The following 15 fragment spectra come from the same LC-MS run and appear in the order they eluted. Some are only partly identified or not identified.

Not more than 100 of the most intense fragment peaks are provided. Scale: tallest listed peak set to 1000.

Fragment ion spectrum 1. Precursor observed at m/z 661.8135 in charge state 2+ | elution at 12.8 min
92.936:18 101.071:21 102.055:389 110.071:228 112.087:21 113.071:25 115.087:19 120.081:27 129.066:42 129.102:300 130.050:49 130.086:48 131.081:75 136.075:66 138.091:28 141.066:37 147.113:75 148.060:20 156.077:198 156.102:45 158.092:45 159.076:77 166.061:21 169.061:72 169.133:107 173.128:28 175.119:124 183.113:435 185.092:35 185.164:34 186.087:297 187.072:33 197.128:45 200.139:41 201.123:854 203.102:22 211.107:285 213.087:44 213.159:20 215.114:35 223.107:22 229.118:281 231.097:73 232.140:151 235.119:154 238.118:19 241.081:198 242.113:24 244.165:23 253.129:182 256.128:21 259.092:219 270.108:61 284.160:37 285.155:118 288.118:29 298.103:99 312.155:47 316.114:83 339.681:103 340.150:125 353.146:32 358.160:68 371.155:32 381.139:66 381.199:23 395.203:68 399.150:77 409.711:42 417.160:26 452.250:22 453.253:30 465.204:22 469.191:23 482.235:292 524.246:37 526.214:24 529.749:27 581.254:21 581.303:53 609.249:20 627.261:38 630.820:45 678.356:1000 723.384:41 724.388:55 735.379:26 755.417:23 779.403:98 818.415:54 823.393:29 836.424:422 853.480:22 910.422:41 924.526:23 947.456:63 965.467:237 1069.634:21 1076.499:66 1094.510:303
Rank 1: no confident match

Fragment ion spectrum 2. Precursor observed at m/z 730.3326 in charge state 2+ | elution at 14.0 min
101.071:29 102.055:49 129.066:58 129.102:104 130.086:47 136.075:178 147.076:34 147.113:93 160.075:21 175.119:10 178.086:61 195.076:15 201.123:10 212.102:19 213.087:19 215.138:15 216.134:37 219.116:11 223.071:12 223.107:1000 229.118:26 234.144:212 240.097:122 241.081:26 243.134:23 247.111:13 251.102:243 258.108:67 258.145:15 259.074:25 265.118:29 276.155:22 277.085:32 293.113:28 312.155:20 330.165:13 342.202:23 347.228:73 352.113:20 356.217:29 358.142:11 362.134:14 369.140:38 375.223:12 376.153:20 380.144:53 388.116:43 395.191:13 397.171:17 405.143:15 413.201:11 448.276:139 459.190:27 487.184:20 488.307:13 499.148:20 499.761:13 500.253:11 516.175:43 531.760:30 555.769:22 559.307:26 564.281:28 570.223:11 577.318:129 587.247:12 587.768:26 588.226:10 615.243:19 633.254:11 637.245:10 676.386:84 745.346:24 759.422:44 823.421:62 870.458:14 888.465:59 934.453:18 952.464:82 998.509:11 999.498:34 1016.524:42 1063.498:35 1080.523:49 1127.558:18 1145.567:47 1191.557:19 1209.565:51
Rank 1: SYEQEM(+15.99)VETLSK (99%)
Fragment annotation:
  101.071 immonium Q
  102.055 immonium E
  129.102 y1-18
  130.086 y1-17
  136.075 immonium Y
  147.113 y1
  201.123 internal LS
  215.138 internal TL
  216.134 y2-18
  219.116 internal M(+15.99)V-28
  223.107 a2
  229.118 internal VE
  234.144 y2
  240.097 internal EQ-18
  247.111 internal M(+15.99)V
  251.102 b2
  258.108 internal EQ
  259.074 internal EM(+15.99)-18
  265.118 internal YE-28
  277.085 internal EM(+15.99)
  293.113 internal YE
  312.155 internal VET-18
  330.165 internal VET
  347.228 y3
  358.142 internal EM(+15.99)V-18
  362.134 b3-18
  376.153 internal EM(+15.99)V
  380.144 b3
  405.143 internal QEM(+15.99)
  448.276 y4
  531.760 y9-18(2+)
  559.307 y5-18
  577.318 y5
  637.245 b5
  676.386 y6
  759.422 y7-64
  823.421 y7
  888.465 y8-64
  934.453 y8-18
  952.464 y8
  1016.524 y9-64
  1063.498 y9-17
  1080.523 y9
  1145.567 y10-64
  1191.557 y10-18
  1209.565 y10

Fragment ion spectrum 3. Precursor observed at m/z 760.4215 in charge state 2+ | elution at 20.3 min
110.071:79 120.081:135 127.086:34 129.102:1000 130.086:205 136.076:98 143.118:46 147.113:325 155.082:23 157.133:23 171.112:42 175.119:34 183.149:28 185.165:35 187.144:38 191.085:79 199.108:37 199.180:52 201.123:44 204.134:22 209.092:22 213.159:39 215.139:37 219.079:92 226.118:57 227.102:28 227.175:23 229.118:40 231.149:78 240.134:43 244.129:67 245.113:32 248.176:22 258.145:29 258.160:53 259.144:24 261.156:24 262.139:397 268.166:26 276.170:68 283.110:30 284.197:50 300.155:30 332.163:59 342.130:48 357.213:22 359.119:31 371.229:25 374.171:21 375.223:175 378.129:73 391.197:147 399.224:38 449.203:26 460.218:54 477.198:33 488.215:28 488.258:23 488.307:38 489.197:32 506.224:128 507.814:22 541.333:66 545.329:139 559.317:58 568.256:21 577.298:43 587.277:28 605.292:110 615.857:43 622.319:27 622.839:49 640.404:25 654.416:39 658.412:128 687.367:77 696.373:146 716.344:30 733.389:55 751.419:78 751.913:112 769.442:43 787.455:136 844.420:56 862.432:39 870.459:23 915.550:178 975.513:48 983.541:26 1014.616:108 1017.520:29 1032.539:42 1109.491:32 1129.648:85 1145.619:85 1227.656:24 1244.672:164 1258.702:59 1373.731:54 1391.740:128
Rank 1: KFSIEQEDIVAIK (35%); else KFSIEQEIDVAIK (25%); else anything else (40%)
The order of two neighbouring residues is in doubt.
Fragment annotation for the leading candidate:
  120.081 immonium F
  129.102 y1-18
  130.086 y1-17
  147.113 y1
  248.176 a2
  258.160 b2-18
  259.144 b2-17
  276.170 b2
  284.197 internal IVA
  399.224 internal DIVA
  622.319 b11-17(2+)
  622.839 y11(2+)
  640.404 y6-18
  658.412 y6
  687.367 b12(2+)
  696.373 y12(2+)
  733.389 b6
  751.419 p-18(2+)
  751.913 p-17(2+)
  769.442 y7-18
  787.455 y7
  844.420 b7-18
  862.432 b7
  1244.672 y11
  1373.731 b12
  1391.740 y12

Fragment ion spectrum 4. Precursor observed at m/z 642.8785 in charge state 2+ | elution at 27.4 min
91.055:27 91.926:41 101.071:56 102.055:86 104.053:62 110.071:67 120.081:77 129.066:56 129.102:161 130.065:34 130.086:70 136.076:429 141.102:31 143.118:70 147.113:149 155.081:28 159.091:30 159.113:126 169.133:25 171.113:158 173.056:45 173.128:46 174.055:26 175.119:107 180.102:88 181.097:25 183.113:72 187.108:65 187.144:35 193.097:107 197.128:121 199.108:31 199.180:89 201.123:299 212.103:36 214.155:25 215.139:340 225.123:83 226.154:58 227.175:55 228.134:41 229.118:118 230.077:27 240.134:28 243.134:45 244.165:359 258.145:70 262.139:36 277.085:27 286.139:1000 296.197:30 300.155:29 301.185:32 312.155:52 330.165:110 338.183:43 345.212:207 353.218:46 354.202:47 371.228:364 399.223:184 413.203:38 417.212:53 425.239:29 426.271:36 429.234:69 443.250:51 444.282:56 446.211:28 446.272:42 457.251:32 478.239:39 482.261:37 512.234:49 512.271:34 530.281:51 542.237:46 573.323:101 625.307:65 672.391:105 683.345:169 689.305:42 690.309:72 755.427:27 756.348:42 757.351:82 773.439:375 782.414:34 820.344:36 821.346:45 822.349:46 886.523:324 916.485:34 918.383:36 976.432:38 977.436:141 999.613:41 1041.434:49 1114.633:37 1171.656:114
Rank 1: no reliable match

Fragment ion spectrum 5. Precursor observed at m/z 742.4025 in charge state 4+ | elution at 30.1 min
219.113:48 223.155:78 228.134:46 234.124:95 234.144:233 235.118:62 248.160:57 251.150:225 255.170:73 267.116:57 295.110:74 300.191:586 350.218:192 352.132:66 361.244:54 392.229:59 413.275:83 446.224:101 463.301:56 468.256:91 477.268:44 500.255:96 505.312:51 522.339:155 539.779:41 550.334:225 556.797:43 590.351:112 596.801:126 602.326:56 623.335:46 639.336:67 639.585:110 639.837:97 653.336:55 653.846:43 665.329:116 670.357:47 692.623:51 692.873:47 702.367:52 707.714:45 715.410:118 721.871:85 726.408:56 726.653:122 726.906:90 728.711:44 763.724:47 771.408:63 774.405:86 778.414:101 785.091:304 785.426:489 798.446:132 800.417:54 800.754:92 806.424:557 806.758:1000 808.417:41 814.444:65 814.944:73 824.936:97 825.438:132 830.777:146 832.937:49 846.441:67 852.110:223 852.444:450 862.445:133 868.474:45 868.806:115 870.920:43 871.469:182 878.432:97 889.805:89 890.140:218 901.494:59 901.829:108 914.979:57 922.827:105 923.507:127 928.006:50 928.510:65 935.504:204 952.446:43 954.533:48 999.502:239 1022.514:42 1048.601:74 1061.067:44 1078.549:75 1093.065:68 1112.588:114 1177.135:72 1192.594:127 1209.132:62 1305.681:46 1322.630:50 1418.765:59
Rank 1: SLVIHPPRPELSTAENILHM(+15.99)LRPDSK (99%)
Fragment annotation:
  234.144 y2
  300.191 b3
  350.218 internal VIH
  413.275 b4
  446.224 y4
  463.301 internal LVIH
  468.256 y8-64(2+)
  500.255 y8(2+)
  522.339 a5
  550.334 b5
  556.797 y9(2+)
  602.326 y5
  670.357 y11(2+)
  715.410 y6
  798.446 y7-64
  806.424 y21(3+)
  806.758 y21(3+)+i
  814.444 b15(2+)
  814.944 b15(2+)+i
  852.110 y22(3+)
  852.444 y22(3+)+i
  862.445 y7
  871.469 b16(2+)
  889.805 y23(3+)
  890.140 y23(3+)+i
  922.827 y24(3+)
  928.006 b17(2+)
  928.510 b17(2+)+i
  935.504 y8-64
  999.502 y8
  1112.588 y9
  1177.135 y21-64(2+)
  1209.132 y21(2+)

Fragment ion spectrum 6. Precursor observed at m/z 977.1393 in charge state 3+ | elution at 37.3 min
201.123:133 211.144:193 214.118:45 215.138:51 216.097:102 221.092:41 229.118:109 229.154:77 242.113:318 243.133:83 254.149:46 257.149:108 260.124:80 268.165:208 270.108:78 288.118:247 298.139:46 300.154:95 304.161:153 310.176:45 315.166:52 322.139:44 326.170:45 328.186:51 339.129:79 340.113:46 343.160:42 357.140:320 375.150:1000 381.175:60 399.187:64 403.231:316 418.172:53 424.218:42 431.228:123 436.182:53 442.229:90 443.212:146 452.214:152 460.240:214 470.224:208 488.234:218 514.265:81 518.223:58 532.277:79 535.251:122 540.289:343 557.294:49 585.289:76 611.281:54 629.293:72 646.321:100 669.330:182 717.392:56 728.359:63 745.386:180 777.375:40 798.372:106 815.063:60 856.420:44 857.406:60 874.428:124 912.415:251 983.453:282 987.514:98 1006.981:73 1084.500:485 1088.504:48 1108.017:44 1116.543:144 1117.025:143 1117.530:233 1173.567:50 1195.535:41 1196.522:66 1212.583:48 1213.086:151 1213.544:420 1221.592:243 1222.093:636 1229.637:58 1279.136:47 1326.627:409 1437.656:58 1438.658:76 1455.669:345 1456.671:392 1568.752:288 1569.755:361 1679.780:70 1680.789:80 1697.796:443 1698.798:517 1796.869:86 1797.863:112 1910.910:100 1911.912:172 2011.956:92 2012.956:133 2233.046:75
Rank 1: none found

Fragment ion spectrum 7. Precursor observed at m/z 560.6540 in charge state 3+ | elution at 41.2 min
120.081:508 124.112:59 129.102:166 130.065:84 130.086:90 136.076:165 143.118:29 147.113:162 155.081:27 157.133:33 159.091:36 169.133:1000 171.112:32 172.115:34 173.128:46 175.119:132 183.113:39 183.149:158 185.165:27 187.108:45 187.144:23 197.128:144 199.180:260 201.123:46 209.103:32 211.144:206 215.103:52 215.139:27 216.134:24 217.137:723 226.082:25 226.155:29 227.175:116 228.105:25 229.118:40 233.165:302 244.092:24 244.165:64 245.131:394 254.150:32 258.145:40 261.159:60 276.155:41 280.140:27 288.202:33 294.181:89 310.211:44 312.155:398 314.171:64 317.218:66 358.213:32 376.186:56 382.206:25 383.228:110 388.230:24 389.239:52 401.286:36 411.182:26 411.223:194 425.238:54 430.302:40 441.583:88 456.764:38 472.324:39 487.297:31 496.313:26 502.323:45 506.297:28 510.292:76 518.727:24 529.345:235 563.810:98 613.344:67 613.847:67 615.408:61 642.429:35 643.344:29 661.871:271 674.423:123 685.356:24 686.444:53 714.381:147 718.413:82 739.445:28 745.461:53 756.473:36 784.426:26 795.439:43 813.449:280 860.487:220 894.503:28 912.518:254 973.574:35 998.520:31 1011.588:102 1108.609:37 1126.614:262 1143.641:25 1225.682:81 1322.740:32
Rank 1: unassigned

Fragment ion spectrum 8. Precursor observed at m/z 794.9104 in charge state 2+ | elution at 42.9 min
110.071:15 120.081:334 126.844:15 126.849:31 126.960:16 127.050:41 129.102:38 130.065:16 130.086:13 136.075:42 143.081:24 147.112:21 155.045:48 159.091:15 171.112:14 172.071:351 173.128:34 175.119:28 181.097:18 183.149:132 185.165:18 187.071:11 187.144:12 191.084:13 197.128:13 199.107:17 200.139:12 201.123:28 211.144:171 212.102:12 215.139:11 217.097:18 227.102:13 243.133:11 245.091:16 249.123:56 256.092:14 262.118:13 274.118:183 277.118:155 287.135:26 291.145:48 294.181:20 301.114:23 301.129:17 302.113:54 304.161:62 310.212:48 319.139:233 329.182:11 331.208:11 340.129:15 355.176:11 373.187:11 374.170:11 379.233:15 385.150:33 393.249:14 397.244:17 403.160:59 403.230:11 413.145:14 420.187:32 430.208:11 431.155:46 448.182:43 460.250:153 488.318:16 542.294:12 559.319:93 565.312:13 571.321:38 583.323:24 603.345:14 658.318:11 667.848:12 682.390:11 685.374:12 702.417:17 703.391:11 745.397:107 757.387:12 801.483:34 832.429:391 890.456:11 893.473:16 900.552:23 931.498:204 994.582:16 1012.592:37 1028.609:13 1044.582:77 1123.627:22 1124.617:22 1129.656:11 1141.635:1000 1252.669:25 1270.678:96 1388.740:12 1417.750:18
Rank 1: GNFEPLVSWVGVRE (99%)
Fragment annotation:
  120.081 immonium F
  155.045 b2-17
  159.091 immonium W
  172.071 b2
  183.149 internal PL-28
  199.107 internal EP-28
  211.144 internal PL
  227.102 internal EP
  249.123 internal FE-28
  262.118 internal NF
  274.118 internal SW
  277.118 internal FE
  287.135 y2-17
  291.145 a3
  301.129 b3-18
  302.113 b3-17
  304.161 y2
  310.212 internal PLV
  319.139 b3
  355.176 internal VSW-18
  373.187 internal VSW
  374.170 internal FEP
  397.244 internal PLVS
  403.230 y3
  420.187 a4
  430.208 internal SWVG
  431.155 b4-17
  448.182 b4
  460.250 y4
  542.294 y5-17
  559.319 y5
  571.321 y10(2+)
  583.323 internal PLVSW
  658.318 b6
  682.390 internal PLVSWV
  745.397 y6
  757.387 b7
  832.429 y7
  931.498 y8
  1044.582 y9
  1123.627 y10-18
  1124.617 y10-17
  1141.635 y10
  1252.669 y11-18
  1270.678 y11
  1417.750 y12

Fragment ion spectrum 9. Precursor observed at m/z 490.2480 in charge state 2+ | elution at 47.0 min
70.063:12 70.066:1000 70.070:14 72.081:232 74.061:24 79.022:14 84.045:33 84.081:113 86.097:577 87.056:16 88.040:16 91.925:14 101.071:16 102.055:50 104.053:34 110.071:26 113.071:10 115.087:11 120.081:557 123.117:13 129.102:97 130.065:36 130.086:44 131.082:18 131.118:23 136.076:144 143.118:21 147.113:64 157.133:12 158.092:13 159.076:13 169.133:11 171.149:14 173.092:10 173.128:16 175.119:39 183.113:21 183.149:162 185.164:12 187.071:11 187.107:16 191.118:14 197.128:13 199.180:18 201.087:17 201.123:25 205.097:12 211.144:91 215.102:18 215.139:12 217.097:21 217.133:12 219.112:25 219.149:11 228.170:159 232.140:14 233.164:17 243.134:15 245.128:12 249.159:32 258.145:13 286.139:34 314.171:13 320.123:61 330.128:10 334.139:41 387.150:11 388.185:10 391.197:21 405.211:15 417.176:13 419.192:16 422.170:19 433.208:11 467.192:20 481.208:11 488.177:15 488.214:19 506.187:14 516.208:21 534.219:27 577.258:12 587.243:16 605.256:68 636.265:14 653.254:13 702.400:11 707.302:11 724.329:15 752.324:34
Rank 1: not identified

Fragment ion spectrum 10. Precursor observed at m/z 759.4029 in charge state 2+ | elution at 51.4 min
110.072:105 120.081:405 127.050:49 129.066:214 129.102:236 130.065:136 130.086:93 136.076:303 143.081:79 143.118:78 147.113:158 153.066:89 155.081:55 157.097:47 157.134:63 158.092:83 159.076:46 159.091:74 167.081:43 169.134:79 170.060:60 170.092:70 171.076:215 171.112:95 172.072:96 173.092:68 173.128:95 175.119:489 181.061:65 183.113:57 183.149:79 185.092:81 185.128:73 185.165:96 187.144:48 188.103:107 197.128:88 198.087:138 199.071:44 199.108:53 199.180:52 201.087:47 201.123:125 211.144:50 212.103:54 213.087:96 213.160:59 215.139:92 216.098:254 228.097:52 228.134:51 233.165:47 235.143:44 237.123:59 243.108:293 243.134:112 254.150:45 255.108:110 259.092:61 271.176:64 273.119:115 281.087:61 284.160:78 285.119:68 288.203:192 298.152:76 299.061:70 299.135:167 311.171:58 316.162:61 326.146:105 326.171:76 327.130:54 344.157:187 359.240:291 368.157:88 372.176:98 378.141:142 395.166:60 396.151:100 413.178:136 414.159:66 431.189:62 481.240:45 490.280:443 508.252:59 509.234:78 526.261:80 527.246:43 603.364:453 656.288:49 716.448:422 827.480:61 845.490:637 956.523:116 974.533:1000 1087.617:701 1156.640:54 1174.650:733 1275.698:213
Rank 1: AGNTSLEELIMALR (99%)
Fragment annotation:
  129.066 b2
  157.134 internal AL-28
  158.092 y1-17
  172.072 internal GN
  173.128 internal SL-28
  175.119 y1
  183.113 internal SL-18
  185.128 internal AL
  188.103 internal NT-28
  198.087 internal NT-18
  201.123 internal SL
  215.139 internal LE-28
  216.098 internal NT
  243.108 b3
  243.134 internal LE
  255.108 internal GNT-18
  259.092 internal EE
  271.176 y2-17
  273.119 internal GNT
  288.203 y2
  316.162 a4
  326.146 b4-18
  327.130 b4-17
  344.157 b4
  359.240 y3
  372.176 internal LEE
  413.178 b5-18
  414.159 b5-17
  431.189 b5
  490.280 y4
  526.261 b6-18
  527.246 b6-17
  603.364 y5
  656.288 b7-17
  716.448 y6
  827.480 y7-18
  845.490 y7
  956.523 y8-18
  974.533 y8
  1087.617 y9
  1156.640 y10-18
  1174.650 y10
  1275.698 y11

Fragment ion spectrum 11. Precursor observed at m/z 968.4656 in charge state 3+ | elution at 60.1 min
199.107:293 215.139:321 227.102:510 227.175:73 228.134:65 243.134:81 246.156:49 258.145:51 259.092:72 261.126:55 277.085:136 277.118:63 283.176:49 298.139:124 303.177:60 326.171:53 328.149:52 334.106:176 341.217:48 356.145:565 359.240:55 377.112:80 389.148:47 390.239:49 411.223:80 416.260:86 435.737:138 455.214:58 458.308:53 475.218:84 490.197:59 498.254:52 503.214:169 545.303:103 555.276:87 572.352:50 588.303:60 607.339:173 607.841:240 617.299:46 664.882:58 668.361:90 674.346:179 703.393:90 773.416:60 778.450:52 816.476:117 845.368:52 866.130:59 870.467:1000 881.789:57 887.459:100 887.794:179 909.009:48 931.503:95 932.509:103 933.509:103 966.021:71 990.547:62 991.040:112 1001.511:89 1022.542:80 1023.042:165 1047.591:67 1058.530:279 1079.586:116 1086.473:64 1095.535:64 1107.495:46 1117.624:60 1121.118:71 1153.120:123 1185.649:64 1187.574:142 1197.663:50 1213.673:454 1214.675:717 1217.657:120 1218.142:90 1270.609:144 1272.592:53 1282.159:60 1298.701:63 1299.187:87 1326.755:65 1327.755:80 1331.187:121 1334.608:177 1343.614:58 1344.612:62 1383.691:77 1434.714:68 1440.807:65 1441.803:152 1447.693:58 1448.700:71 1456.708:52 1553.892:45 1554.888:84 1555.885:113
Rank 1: GISPAEISEMEQALIM(+15.99)EGMPVEEIQR (99%)
Fragment annotation:
  258.145 b3
  298.139 internal PAE
  303.177 y2
  326.171 internal PVE
  334.106 internal M(+15.99)EG
  389.148 internal MEQ
  411.223 internal PAEI
  416.260 y3
  435.737 y7(2+)
  455.214 internal PVEE
  498.254 internal PAEIS
  545.303 y4
  555.276 b6
  668.361 b7
  674.346 y5
  773.416 y6
  870.467 y7
  1001.511 y8
  1058.530 y9
  1187.574 y10
  1270.609 y11-64
  1334.608 y11
  1343.614 b13
  1344.612 b13+i
  1383.691 y12-64
  1447.693 y12
  1448.700 y12+i
  1456.708 b14
Likely interfering peptide: ELPEEFLNDM(+15.99)ILNLPGKDIMNVLAR (3+), giving b2 243.134, y2 246.156, y3 359.240, y4 458.308, y5 572.352, y6 703.393, y7 816.476, y8 931.503, y11 1213.673, y12 1326.755, y13 1440.807, y14 1553.892

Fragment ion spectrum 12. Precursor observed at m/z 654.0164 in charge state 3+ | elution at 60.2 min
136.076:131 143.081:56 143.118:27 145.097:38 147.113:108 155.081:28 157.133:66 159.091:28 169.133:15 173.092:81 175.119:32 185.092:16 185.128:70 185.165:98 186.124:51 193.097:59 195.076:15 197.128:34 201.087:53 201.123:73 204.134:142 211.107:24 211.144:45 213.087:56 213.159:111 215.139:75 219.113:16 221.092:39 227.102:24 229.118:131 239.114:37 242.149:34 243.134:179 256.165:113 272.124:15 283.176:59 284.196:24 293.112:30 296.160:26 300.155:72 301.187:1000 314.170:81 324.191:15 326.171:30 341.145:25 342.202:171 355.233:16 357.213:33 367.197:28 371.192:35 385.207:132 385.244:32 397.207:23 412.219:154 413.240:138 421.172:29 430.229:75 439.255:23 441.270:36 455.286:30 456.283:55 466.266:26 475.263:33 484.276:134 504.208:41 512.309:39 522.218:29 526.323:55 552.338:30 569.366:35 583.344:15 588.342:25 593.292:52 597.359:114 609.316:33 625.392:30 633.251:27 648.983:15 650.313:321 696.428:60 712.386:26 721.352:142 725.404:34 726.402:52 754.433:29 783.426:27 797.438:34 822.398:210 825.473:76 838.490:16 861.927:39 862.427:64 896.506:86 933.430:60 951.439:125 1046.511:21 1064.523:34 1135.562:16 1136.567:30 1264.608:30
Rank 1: none found

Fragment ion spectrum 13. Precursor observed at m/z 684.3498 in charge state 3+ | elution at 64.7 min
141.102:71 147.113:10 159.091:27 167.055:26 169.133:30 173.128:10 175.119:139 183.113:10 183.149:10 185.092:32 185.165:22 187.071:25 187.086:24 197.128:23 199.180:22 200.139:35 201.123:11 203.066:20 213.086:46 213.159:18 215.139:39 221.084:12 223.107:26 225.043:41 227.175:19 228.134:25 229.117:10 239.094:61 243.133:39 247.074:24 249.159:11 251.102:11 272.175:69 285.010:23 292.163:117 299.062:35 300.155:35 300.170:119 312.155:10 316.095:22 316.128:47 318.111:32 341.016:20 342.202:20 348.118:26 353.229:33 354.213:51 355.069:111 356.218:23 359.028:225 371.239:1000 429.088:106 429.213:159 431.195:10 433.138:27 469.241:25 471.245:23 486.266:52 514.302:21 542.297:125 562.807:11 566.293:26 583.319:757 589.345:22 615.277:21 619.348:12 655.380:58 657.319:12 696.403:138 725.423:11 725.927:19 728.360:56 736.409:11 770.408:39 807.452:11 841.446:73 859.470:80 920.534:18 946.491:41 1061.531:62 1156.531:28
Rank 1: none found

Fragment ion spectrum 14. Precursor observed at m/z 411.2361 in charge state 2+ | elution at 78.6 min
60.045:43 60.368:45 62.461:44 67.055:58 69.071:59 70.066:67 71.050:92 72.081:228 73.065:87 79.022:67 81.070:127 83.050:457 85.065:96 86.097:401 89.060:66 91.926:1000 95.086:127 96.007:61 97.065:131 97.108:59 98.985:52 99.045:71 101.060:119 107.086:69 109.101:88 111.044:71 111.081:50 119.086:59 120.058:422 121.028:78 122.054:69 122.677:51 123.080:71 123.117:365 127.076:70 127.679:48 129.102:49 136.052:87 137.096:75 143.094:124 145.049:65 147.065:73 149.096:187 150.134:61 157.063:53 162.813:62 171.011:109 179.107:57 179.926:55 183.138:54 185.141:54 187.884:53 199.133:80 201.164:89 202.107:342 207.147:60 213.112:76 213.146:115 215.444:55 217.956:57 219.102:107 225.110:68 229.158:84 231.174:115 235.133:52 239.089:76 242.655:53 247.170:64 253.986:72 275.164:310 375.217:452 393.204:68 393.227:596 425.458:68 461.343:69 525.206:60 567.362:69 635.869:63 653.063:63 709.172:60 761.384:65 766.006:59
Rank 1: none found

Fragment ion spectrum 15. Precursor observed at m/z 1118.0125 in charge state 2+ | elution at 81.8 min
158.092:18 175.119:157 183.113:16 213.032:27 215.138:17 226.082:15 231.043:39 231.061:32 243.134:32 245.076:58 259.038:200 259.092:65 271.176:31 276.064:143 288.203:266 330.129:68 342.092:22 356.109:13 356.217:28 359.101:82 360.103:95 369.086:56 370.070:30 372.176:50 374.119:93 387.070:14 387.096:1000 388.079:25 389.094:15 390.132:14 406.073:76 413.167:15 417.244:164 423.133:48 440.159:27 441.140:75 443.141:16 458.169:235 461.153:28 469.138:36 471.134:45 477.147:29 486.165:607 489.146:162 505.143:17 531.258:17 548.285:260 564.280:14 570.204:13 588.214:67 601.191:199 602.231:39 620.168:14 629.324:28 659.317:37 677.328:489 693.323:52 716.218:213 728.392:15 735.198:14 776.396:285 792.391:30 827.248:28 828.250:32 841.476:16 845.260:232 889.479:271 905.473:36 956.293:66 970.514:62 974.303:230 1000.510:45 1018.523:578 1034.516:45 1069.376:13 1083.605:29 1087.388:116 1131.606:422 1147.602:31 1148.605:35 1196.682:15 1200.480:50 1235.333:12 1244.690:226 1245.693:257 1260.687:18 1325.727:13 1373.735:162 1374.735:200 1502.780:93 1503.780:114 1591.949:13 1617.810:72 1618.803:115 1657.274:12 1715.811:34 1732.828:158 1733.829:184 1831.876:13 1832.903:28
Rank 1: none found

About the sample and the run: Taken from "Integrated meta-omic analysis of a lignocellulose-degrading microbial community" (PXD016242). Sample conditions: organism: SEM1b microbial consortium (Ruminiclostridium thermocellum, Coprothermobacter proteolyticus, Methanothermobacter thermautotrophicus and others); material: cells from culture; medium: spruce cellulose medium; time: 13 h. Proteins were cut into peptides with trypsin. MS/MS on Q Exactive, fragmentation by HCD.